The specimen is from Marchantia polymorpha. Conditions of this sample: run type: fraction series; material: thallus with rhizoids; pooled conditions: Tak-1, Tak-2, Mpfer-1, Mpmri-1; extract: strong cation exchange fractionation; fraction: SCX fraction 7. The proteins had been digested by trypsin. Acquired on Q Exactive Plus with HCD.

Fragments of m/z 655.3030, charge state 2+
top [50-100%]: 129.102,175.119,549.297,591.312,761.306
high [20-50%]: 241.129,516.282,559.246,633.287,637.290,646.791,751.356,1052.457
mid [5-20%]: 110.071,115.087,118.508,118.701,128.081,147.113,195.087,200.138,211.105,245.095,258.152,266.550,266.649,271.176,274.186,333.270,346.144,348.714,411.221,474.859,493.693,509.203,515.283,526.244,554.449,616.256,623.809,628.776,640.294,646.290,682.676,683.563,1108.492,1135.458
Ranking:
1. TRGEDSDSSSLR | 90%
Calculated mass: 1308.5906 Da
Share of listed intensity explained: 37%
Bond coverage: 4 of 11
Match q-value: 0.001
Precursor neutral mass: 1308.591 Da
Residues whose order the peaks leave open: T1-R2, G3-D5, S6-D7, S8-L11
Fragment annotation:
ion	m/z
y(1)	175.119
b(2)-NH3	241.129
y(2)-NH3	271.176
y(5)	549.297
b(5)	559.246
precursor-NH3++	646.791
y(7)	751.356
b(7)	761.306
y(10)	1052.457